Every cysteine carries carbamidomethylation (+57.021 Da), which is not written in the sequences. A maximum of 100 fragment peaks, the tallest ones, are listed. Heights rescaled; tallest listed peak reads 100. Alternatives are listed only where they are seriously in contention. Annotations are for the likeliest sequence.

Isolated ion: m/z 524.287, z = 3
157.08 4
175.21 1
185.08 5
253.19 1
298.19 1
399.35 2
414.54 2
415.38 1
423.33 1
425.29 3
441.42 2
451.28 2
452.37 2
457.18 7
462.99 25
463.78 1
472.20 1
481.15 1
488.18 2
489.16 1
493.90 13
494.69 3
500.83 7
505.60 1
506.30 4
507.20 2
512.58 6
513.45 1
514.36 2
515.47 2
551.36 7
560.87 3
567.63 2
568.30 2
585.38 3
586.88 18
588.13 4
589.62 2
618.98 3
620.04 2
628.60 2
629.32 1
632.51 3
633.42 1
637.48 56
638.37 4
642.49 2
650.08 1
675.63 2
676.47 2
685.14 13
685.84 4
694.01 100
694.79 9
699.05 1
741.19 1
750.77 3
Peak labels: 451.28 -> y3; 588.13 -> y4; 493.90 -> y7^2+; 551.36 -> y8^2+; 586.88 -> y9^2+; 637.48 -> y10^2+; 694.01 -> y11^2+; 462.99 -> y11^3+; 185.08 -> b2; 399.35 -> b4; 585.38 -> b6; 560.87 -> b10^2+; 685.14 -> y11-H2O^2+ or y11-NH3^2+
Putative IDs: {"ALLTADRNQHYLR": "99%"}
Modified residues: none | Explained intensity: 70% | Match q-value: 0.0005 | Protein: Putative isocitrate lyase subunit A (aceAa, O07718) | Protein positions: 142-154 | Taxon: Mycobacterium tuberculosis | Neutral mass: 1569.839 Da

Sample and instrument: The sample comes from Mycobacterium tuberculosis variant bovis BCG. Experimental condition: strain: BCG; material: membrane vesicles; extract: SDS-PAGE in-gel tryptic digest. The digesting enzyme was trypsin. Analysis was carried out on LTQ Orbitrap Velos Pro. The fragment scans are low resolution (about ±0.5 m/z).